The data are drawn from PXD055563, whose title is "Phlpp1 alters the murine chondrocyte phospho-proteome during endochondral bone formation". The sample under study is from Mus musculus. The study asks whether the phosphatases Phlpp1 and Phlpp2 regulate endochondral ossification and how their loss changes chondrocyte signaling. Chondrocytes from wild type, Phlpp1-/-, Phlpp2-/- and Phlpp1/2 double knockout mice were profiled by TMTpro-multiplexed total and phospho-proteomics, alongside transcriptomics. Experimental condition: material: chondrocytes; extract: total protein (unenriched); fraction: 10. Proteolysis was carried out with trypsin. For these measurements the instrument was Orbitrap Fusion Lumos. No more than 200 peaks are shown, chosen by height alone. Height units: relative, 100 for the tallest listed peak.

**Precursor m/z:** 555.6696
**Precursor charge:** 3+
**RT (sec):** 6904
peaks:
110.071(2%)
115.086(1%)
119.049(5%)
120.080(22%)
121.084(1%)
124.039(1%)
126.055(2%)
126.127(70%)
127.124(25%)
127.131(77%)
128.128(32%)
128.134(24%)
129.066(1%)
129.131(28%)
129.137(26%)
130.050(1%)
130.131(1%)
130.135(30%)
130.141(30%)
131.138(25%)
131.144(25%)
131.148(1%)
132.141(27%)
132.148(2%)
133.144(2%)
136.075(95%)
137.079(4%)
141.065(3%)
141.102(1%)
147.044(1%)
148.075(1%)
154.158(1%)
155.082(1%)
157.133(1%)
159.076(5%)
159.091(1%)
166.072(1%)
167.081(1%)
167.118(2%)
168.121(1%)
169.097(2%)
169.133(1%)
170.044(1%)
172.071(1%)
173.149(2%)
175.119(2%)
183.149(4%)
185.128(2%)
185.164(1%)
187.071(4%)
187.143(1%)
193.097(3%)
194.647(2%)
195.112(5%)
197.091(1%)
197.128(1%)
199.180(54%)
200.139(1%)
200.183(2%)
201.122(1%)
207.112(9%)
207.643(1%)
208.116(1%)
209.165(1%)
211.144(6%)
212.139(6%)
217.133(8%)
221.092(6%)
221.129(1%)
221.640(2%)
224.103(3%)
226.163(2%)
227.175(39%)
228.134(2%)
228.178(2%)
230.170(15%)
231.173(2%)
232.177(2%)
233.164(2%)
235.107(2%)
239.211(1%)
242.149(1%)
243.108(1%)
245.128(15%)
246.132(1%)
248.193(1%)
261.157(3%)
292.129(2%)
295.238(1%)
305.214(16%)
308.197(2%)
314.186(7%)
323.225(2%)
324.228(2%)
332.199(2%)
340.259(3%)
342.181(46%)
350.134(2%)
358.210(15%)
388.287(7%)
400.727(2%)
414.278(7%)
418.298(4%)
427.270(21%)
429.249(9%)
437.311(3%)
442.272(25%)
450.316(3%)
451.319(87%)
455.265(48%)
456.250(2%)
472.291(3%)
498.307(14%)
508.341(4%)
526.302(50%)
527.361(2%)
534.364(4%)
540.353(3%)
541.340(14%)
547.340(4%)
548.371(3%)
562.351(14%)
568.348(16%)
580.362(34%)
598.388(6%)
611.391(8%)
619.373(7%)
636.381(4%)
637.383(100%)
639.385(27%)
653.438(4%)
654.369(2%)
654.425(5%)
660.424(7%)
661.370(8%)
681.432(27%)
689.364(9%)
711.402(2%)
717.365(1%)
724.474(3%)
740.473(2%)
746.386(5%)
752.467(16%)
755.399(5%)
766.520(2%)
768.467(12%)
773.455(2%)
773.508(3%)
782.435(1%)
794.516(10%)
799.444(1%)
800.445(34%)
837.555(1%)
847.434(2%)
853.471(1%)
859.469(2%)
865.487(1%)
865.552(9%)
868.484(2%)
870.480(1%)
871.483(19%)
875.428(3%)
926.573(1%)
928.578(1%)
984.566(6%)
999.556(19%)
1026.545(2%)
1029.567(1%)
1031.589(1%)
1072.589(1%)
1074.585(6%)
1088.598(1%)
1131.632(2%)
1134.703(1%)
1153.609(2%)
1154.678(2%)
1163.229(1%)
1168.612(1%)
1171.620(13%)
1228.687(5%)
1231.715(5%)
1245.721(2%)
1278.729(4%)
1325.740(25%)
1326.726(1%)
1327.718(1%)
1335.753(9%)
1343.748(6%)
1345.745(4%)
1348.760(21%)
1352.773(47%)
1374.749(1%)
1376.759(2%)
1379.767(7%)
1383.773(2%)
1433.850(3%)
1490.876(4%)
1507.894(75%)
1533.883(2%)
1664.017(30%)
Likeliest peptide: IIIPPFLAYGEK(tmtpro)
Reliability: 0.99
Alternative assignments: none
Modifications: a TMTpro tag on K12; Chemical formula: C76[13C]7H130N14[15N]2O19; Mass error: -0.2 ppm; Explained intensity: 68%; From protein: Peptidyl-prolyl cis-trans isomerase FKBP10 (Fkbp10, Q61576); Neutral mass: 1663.987 Da
Fragment assignments: 120.08 [Imm-F], 121.08 [Imm-F isotope], 126.13 [reporter], 127.12 [reporter], 127.13 [reporter], 128.13 [reporter], 128.13 [reporter], 129.13 [reporter], 129.14 [reporter], 130.13 [reporter], 130.14 [reporter], 130.14 [reporter], 131.14 [reporter], 131.14 [reporter], 131.15 [reporter], 132.14 [reporter], 132.15 [reporter], 133.14 [reporter], 136.08 [Imm-Y], 137.08 [Imm-Y isotope], 157.13 [int LA-CO], 159.08 [int GE-CO], 167.12 [int PP-CO], 168.12 [int PP-CO isotope], 183.15 [int IP-CO], 185.13 [int LA], 187.07 [int GE], 193.10 [int YG-CO], 195.11 [int PP], 199.18 [a2+], 200.18 [a2+ isotope], 207.11 [int AY-CO], 208.12 [int AY-CO isotope], 209.17 [b2-H2O+], 211.14 [int IP], 217.13 [int PF-CO], 221.09 [int YG], 226.16 [y1++], 227.18 [b2+], 228.18 [b2+ isotope], 233.16 [int FL-CO], 235.11 [int AY], 245.13 [int PF], 246.13 [int PF isotope], 261.16 [int FL], 292.13 [int AYG], 305.21 [tag ion], 308.20 [int IPP], 324.23 [int IIP], 332.20 [int FLA], 340.26 [b3+], 342.18 [int PPF], 350.13 [int YGE], 358.21 [int PFL], 400.73 [y4++], 429.25 [int PFLA], 437.31 [b4+], 451.32 [y1+], 455.27 [int IPPF], 526.30 [int PPFLA], 534.36 [b5+], 562.35 [y2-H2O+], 580.36 [y2+], 619.37 [y3-H2O+], 637.38 [y3+], 653.44 [a6+], 654.37 [y9-H2O++], 681.43 [b6+], 689.36 [int PPFLAY], 711.40 [y10-NH3++], 766.52 [a7+], 782.44 [y4-H2O+], 794.52 [b7+], 800.45 [y4+], 837.56 [a8+], 853.47 [y5-H2O+], 865.55 [b8+], 871.48 [y5+], 984.57 [y6+], 1131.63 [y7+], 1228.69 [y8+], 1325.74 [y9+], 1533.88 [y11-H2O+]